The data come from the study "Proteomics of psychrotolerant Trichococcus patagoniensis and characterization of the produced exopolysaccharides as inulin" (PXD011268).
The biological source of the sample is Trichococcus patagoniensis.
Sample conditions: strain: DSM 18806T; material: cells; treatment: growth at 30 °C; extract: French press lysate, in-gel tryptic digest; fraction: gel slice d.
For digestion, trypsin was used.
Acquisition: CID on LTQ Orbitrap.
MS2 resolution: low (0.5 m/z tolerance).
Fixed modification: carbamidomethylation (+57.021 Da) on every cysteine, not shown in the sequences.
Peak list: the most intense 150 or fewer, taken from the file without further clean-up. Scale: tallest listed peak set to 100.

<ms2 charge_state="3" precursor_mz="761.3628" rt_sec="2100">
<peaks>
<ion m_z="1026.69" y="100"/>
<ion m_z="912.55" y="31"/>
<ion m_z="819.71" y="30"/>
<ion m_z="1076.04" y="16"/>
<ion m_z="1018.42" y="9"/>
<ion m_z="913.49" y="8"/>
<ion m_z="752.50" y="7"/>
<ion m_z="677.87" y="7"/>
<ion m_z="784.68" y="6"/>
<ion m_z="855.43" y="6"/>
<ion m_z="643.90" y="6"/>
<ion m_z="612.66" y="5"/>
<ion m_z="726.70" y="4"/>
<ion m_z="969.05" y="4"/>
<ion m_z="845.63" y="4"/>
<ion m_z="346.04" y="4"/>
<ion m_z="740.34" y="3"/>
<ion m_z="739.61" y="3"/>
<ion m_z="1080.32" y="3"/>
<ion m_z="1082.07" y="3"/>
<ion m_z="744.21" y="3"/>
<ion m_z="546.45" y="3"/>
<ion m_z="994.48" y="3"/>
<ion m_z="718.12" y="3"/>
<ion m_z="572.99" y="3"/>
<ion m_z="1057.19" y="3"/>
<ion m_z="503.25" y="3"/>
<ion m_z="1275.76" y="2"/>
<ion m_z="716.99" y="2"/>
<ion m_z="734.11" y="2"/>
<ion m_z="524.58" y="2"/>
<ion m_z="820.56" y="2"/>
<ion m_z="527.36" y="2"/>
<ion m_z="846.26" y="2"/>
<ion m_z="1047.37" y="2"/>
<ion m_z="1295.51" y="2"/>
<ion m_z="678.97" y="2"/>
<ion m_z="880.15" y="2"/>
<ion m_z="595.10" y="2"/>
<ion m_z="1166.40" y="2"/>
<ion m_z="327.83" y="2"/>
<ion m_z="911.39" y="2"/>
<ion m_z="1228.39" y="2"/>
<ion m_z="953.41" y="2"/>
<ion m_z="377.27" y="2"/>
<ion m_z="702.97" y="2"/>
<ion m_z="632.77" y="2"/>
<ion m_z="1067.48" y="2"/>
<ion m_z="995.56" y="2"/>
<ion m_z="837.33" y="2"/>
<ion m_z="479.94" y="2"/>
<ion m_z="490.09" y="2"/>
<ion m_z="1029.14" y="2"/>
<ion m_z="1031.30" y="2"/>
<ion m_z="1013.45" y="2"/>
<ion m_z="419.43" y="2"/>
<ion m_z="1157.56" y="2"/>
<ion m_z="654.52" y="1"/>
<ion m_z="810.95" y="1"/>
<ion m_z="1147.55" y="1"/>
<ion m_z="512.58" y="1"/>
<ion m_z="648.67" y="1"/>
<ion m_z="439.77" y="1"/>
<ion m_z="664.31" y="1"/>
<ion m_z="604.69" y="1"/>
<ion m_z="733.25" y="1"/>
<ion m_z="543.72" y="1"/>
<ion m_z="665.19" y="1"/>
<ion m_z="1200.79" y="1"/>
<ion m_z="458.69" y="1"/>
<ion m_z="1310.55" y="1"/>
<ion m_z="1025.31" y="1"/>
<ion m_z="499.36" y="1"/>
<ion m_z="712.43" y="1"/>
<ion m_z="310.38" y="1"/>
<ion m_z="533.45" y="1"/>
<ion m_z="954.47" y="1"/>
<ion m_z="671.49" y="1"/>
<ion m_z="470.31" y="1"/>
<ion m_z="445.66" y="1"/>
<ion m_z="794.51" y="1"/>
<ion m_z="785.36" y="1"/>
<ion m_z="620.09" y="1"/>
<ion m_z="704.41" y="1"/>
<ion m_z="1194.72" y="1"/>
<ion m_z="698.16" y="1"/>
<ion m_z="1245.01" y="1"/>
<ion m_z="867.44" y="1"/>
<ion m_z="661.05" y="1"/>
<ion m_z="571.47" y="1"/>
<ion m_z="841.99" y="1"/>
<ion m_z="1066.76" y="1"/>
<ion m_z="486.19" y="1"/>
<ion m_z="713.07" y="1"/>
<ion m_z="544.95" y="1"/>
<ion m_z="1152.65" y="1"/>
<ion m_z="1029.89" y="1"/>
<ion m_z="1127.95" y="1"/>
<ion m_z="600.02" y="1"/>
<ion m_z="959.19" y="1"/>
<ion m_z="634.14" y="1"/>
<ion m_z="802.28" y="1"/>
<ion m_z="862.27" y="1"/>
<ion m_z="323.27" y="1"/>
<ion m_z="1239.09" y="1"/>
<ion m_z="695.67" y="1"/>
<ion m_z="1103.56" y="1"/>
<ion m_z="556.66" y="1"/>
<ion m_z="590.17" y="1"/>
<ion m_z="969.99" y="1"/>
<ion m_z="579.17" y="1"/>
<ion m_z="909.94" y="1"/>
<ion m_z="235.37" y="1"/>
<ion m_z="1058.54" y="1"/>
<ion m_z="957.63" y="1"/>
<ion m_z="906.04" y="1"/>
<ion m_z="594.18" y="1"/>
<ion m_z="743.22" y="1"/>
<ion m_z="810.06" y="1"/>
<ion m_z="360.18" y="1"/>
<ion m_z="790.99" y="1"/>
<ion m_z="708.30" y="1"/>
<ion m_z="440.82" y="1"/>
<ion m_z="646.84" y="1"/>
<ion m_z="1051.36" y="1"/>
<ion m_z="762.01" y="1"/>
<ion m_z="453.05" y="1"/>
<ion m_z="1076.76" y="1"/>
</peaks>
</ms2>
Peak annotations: 1082.07 is y9, 612.66 is y11++, 726.70 is y13++, 819.71 is y15++, 855.43 is y16++, 912.55 is y17++, 1026.69 is y19++, 1076.04 is y20++, 346.04 is b3, 572.99 is b5, 643.90 is b6, 327.83 is b3-H2O
Proposed sequence: MVDLNAADVEAAM(ox)RM(ox)VEGTAR
Match probability: 0.99
Modifications: oxidation on M13 and oxidation on M15
Calculated mass: 2281.0501 Da
Precursor mass error: +7.2 ppm
Matched intensity: 52%
Source protein: Large ribosomal subunit protein uL11 (rplK, A0A2T5IJA7)
Protein positions: 113-133
Taxon: Trichococcus patagoniensis
Precursor neutral mass: 2281.067 Da
Stretches of unproven order: A7-D8, V9-E10, M13-R21